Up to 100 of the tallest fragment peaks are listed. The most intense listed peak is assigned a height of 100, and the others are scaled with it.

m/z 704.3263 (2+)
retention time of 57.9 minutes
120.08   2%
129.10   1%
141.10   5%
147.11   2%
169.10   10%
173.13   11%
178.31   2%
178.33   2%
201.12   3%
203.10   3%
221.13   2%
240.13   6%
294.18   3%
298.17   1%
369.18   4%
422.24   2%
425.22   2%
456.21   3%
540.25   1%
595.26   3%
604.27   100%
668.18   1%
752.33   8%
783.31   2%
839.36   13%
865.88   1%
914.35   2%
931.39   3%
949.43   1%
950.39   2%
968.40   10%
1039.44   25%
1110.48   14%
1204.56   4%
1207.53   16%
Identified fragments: 120.08 imm(F), 129.10 y1-H2O, 141.10 internal PA-CO, 147.11 y1, 169.10 internal PA, 173.13 a2, 201.12 b2, 240.13 internal PAA, 294.18 y2, 298.17 b3, 369.18 internal PAAE, 422.24 b5-H2O, 425.22 y3, 456.21 internal PAAES, 540.25 y4, 595.26 y11-H2O^2+, 604.27 y11^2+, 752.33 y6, 839.36 y7, 950.39 y8-H2O, 968.40 y8, 1039.44 y9, 1110.48 y10, 1207.53 y11
Leading candidate: SLPAAESPDDMFK - almost certain, 99%
PTMs: none
Elemental formula: C61H94N14O22S
Mass error: -0.5 ppm
Intensity explained: 91%
Bond coverage: 10 of 12
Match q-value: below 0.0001
Neutral mass: 1406.638 Da
Peptide ends: one end was not made by the enzyme

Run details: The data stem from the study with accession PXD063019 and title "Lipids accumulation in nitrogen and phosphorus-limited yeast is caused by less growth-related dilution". The study's record names Yarrowia lipolytica and Rhodotorula toruloides. The sample: strain: IFO0880; material: cells; method: label-free data-dependent acquisition, Orbitrap Fusion Lumos. Digested with trypsin. The fragmentation method was HCD.